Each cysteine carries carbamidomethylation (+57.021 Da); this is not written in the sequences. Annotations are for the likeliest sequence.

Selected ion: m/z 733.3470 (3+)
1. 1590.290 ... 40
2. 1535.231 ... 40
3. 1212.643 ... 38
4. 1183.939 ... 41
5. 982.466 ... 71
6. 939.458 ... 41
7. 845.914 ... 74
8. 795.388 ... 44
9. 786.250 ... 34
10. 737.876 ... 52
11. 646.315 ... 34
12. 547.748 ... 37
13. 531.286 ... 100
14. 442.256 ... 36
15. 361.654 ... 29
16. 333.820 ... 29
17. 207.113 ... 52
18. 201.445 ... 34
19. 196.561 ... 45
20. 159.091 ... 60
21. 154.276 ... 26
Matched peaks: 159.091 -> imm(W) | 207.113 -> a2 | 531.286 -> y5 | 646.315 -> y6 | 737.876 -> y13++ | 795.388 -> y14++ | 845.914 -> y15++ | 982.466 -> y17++
Assignment: FSSWTDLSNRNLMDGGLER
Conf.: 90%
Not ruled out: none
Modifications: none
Mass error: -1.4 ppm
Bonds covered: 6 of 18
From protein: Epoxide hydrolase 1 (LOC115596303, A0A671YVR0)
Protein's organism: Sparus aurata
Order taken from the database: F1-S2, S3-W4, L7-M13, G15-R19

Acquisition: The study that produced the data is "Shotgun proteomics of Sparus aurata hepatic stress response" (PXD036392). Organism(s): Sparus aurata. Experimental condition: material: liver; trial: net handling; time: 45 days. Proteins were subjected to digestion with trypsin. Instrument: Q Exactive.